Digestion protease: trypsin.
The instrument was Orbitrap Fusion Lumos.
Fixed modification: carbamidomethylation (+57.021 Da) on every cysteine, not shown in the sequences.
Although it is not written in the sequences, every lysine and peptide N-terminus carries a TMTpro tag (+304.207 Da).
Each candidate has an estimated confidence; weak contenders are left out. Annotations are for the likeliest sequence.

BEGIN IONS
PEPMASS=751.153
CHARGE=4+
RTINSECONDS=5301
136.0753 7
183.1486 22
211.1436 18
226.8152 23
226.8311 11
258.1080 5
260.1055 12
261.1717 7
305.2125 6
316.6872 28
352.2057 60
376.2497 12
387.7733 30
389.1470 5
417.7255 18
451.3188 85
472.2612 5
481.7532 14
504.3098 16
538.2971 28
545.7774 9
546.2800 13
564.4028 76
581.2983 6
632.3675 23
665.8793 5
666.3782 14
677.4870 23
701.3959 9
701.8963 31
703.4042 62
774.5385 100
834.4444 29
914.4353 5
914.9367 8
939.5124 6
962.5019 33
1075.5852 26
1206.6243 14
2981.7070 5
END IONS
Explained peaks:
- 451.3188: y1
- 564.4028: y2
- 677.4870: y3
- 774.5385: y4
- 387.7733: y4^2+
- 376.2497: b1
- 504.3098: b2
- 632.3675: b3
- 703.4042: b4
- 834.4444: b5
- 962.5019: b6
- 1075.5852: b7
- 1206.6243: b8
- 183.1486: LP-CO internal
- 211.1436: LP internal
- 258.1080: QE internal
- 260.1055: MQ internal
- 389.1470: MQE internal
- 136.0753: immonium Y
- 305.2125: whole tag
Top candidate: AQQAMQLMQESNYTDALPLLK [0.99]
PTMs: only the fixed ones; Intensity explained: 66%; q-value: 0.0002; Precursor neutral mass: 3000.583 Da; Order not fixed by the main ion series: Q9-L17